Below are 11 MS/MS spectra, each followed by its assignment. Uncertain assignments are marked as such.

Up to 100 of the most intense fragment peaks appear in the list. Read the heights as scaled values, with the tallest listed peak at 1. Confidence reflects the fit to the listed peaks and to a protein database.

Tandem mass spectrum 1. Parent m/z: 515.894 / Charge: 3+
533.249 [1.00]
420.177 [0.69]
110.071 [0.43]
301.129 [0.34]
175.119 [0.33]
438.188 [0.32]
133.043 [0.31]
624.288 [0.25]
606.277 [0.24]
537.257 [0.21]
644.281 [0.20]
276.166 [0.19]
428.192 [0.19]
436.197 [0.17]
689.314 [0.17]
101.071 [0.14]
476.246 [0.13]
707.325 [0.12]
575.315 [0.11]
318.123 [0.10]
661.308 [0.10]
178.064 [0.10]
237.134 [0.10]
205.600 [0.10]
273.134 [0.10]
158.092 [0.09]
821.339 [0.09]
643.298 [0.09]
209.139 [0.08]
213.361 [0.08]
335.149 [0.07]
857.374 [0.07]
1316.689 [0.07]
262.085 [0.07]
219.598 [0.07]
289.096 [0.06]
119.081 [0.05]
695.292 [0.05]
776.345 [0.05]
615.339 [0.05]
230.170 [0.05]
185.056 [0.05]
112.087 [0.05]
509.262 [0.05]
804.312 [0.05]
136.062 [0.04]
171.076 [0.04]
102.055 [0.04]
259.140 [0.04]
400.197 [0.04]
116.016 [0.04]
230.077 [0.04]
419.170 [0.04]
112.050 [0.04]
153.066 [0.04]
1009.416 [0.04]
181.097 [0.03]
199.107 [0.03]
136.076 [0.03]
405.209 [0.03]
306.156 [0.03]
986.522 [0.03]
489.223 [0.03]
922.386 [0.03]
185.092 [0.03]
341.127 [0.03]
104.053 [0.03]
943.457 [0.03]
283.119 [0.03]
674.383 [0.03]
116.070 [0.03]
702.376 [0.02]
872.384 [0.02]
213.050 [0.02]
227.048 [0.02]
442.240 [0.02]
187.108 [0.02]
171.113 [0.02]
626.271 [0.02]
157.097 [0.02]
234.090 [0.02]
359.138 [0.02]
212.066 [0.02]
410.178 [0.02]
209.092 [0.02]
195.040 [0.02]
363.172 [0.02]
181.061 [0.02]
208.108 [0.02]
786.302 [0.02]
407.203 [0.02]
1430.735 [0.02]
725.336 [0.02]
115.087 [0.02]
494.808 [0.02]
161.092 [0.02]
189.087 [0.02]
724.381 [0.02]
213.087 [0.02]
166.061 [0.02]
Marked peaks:
* 104.053 = immonium M
* 112.087 = immonium R-NH3
* 133.043 = immonium C(cam)
* 136.076 = immonium Y
* 158.092 = y1-NH3
* 175.119 = y1
* 318.123 = y2-NH3
* 335.149 = y2
* 643.298 = y10++
* 661.308 = b6-H2O
* 707.325 = y5
* 821.339 = b7-H2O
Best match: (+42.01)-MSLAAYC(+57.02)VIC(+57.02)C(+57.02)R (prob. 0.30)

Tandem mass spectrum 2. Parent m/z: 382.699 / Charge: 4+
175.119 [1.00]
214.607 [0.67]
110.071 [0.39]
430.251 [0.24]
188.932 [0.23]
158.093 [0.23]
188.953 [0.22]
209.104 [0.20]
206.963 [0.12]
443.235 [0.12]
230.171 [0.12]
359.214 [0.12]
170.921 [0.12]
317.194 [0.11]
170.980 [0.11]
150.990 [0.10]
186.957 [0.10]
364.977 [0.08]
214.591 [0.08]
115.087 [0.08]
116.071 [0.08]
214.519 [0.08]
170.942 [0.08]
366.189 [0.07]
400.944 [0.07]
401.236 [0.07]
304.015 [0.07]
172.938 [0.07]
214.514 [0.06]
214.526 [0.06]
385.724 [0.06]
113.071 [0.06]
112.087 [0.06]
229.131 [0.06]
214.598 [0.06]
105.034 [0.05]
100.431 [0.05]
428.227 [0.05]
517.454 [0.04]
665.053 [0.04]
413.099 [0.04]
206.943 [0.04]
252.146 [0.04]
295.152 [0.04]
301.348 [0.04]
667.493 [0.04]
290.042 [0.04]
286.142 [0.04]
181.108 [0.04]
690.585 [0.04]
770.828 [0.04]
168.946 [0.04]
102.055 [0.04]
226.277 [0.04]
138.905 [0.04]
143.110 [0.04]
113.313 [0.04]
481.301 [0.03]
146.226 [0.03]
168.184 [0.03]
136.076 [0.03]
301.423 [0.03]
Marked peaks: none
Best match: unknown

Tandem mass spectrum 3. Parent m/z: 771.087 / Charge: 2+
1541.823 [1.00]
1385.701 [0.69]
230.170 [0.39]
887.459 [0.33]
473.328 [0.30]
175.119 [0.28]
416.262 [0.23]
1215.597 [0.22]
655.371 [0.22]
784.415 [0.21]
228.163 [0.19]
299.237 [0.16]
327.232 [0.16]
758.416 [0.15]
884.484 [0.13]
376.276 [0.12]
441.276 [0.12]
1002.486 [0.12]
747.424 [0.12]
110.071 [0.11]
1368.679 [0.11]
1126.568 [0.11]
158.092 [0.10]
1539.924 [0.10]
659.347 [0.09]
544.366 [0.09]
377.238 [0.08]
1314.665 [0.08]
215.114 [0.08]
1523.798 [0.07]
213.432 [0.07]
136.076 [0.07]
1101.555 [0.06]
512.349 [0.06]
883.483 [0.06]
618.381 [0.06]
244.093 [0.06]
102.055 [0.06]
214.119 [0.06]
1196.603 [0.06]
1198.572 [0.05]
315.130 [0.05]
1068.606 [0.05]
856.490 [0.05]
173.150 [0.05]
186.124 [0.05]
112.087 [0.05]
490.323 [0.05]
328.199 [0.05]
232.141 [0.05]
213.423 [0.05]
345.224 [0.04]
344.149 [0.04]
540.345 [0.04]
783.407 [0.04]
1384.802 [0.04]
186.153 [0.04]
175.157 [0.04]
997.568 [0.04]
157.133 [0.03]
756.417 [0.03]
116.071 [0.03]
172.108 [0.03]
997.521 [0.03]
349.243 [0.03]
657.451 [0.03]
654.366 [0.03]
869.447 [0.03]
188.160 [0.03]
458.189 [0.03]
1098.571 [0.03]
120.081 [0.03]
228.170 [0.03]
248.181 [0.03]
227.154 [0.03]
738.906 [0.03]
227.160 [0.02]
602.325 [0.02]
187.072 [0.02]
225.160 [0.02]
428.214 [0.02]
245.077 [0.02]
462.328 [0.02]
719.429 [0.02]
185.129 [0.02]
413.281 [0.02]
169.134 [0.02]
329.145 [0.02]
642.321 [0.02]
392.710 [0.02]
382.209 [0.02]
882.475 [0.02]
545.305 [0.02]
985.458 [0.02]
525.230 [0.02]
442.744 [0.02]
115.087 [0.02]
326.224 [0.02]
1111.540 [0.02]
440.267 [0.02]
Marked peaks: none
Best match: not identified

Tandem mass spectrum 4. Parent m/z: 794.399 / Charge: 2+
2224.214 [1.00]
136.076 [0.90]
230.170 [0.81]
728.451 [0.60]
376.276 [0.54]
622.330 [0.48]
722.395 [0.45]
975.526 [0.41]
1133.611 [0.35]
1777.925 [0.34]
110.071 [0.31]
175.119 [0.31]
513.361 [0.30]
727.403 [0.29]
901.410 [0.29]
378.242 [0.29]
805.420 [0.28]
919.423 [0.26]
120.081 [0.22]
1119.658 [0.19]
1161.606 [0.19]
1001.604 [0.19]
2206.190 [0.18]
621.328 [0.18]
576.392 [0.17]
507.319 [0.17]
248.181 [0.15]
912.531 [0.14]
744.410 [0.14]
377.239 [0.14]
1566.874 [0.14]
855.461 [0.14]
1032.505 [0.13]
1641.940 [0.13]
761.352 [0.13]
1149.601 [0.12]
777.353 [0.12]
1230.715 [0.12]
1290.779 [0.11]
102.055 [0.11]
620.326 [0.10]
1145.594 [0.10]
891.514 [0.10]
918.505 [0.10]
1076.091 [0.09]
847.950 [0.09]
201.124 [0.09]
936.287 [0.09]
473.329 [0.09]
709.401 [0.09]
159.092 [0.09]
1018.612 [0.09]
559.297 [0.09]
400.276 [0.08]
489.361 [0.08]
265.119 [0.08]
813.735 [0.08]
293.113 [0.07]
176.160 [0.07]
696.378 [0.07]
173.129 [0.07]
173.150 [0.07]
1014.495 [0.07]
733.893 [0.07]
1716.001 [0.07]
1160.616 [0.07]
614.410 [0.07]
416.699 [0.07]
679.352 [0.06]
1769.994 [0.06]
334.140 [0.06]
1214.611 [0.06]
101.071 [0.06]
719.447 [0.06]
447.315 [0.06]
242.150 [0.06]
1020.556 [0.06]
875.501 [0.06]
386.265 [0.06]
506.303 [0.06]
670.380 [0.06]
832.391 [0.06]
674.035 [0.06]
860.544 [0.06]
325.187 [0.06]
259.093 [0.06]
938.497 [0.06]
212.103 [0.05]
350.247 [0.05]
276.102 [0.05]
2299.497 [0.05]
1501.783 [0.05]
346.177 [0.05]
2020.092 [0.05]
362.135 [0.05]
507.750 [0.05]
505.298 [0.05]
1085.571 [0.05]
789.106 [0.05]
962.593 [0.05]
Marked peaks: none
Best match: no peptide assigned

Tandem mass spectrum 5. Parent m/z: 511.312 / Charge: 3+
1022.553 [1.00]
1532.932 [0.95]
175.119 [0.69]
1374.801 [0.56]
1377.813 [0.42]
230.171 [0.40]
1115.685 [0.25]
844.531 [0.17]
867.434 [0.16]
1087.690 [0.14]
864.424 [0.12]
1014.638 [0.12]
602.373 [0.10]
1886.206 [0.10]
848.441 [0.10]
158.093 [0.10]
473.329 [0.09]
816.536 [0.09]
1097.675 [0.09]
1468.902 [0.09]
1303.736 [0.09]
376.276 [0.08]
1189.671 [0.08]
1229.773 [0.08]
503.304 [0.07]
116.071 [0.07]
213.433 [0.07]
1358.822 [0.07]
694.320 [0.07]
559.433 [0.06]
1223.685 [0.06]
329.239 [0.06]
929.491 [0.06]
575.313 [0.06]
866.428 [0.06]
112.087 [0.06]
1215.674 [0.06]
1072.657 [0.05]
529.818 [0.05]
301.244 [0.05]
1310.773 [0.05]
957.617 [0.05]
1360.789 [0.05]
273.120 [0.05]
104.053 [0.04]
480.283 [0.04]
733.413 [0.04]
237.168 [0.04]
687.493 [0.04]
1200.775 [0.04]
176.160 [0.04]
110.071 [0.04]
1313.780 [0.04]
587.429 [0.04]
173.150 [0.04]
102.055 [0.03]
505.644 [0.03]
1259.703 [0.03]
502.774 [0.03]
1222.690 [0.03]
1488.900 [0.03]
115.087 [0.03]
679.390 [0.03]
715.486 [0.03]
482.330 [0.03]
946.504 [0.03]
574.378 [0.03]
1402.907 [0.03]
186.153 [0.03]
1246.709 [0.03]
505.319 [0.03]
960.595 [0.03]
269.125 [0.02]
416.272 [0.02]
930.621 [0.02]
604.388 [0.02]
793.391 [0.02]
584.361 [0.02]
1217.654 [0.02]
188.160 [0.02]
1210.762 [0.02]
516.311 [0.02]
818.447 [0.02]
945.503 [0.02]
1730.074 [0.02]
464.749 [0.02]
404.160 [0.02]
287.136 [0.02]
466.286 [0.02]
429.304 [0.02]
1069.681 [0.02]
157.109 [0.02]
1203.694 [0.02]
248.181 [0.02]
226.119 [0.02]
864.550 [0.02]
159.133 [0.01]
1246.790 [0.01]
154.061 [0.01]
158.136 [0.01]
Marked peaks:
* 102.055 = immonium E
* 112.087 = immonium R-NH3
* 157.109 = y1-H2O
* 158.093 = y1-NH3
* 175.119 = y1
* 230.171 = whole tag
* 287.136 = y2-NH3
* 559.433 = a1
* 575.313 = y5
* 587.429 = b1
* 687.493 = a2
* 715.486 = b2
* 816.536 = a3
* 844.531 = b3
* 945.503 = y8
* 957.617 = b4
* 1014.638 = b5
* 1087.690 = a6
* 1097.675 = b6-H2O
* 1115.685 = b6
* 1210.762 = b7-H2O
Best match: (+229.16)-K(+229.16)QEIGTLER (prob. 0.90)

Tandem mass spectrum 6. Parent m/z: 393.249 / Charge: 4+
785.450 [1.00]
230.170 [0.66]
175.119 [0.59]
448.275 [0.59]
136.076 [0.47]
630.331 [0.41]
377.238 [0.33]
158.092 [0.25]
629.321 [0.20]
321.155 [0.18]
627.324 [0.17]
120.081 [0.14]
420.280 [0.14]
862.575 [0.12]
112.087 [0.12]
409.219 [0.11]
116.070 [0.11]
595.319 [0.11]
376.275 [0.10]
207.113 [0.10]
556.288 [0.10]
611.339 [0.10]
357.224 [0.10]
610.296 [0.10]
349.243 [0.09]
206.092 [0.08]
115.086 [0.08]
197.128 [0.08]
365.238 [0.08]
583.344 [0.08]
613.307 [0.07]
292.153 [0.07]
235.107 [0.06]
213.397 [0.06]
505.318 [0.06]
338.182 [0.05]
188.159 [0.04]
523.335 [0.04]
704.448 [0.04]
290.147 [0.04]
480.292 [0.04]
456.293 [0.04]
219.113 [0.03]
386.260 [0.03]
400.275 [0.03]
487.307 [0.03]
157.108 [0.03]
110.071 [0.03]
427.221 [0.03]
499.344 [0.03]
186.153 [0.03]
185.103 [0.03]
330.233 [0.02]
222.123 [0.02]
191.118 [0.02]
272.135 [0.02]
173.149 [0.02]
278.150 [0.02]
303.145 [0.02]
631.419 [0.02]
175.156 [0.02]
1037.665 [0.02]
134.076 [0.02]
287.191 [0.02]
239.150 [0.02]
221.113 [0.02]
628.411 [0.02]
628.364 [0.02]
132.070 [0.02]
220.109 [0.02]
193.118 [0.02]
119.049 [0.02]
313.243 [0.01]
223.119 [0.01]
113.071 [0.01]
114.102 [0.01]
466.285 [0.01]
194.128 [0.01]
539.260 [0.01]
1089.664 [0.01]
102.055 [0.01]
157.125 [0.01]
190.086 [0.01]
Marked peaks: none
Best match: not identified

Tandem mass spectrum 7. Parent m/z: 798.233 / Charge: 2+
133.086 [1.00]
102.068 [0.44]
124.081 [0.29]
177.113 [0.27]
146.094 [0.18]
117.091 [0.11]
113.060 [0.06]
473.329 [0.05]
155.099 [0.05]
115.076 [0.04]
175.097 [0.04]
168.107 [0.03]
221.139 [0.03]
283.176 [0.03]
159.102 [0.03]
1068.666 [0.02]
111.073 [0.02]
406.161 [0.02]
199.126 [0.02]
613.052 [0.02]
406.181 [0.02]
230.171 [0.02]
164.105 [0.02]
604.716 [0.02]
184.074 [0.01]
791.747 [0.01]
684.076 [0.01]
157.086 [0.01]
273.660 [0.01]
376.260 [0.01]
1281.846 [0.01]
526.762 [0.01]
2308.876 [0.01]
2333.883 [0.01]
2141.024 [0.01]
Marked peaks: none
Best match: unassigned

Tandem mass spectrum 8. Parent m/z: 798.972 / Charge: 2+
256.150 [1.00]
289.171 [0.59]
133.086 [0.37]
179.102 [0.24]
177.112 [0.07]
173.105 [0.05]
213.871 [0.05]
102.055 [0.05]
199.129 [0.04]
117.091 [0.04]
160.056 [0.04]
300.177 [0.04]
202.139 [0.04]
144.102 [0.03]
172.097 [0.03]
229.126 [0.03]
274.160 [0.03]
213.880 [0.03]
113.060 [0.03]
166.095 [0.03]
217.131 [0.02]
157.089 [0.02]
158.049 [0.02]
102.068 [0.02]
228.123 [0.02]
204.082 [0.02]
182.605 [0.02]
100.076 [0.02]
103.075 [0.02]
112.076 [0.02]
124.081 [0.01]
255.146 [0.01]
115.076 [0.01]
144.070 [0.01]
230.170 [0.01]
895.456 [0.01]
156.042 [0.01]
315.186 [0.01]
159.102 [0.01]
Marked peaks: none
Best match: unidentified

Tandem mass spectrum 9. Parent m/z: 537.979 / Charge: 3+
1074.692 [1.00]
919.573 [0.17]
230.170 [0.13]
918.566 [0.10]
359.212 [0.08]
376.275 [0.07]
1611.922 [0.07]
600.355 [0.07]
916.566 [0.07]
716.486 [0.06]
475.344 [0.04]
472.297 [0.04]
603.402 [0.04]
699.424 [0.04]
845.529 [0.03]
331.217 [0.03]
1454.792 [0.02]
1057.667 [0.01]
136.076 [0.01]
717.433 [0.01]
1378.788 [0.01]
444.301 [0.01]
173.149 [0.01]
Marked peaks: none
Best match: unassigned

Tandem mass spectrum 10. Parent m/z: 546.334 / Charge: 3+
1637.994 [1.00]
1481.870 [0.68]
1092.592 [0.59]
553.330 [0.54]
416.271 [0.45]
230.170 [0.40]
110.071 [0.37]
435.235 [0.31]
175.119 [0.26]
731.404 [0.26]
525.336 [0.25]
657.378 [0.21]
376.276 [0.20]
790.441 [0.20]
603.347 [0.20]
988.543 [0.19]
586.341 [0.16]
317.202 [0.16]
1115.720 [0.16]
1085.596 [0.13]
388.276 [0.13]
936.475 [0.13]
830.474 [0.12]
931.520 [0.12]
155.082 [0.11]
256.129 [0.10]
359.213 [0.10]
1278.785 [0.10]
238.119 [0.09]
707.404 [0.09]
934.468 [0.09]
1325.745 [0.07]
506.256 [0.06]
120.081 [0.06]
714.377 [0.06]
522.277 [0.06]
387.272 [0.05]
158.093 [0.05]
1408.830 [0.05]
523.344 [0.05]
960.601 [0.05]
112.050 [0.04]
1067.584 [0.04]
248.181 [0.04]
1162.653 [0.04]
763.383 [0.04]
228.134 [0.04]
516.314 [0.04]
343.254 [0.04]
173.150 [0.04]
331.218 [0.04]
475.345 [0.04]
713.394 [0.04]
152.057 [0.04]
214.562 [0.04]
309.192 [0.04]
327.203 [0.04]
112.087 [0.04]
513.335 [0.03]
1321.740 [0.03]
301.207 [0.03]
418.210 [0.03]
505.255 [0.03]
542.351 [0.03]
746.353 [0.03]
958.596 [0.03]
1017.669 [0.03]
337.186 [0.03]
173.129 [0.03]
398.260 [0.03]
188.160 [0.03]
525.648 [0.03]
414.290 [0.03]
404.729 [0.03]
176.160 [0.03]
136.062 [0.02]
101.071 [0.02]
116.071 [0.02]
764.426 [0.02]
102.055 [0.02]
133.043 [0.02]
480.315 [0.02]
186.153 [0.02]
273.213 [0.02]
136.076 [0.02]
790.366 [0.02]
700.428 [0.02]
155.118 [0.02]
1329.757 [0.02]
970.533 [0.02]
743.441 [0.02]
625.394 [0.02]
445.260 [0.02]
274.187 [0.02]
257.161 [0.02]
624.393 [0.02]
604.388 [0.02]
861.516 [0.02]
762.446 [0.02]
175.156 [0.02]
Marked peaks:
* 102.055 = immonium E
* 136.076 = immonium Y
* 230.170 = whole tag
* 331.218 = a1
* 359.213 = b1
* 376.276 = y1
* 475.345 = y2
* 522.277 = b2
* 604.388 = y3
* 1115.720 = y6
* 1162.653 = b6
* 1278.785 = y7
Best match: (+229.16)-EYPGK(+229.16)EVK(+229.16) (prob. 0.65)

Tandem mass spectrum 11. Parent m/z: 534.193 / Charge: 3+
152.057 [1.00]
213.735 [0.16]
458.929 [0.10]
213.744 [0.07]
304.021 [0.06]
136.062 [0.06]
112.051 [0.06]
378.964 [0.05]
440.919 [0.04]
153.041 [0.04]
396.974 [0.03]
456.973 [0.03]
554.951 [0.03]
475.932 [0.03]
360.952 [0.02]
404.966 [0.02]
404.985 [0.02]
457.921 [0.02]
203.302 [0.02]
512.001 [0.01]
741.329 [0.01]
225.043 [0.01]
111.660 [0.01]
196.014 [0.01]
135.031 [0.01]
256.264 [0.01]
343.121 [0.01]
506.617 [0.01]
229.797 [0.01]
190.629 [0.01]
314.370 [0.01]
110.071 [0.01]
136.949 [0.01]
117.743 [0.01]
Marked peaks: none
Best match: no confident match

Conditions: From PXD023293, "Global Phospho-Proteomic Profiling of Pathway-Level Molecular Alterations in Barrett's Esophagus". Sampled organism(s): Homo sapiens. The protein sample was treated with trypsin for digestion. MS used: Q Exactive HF-X. Multiply charged fragments may be listed at their singly charged m/z, since the data were charge-deconvoluted.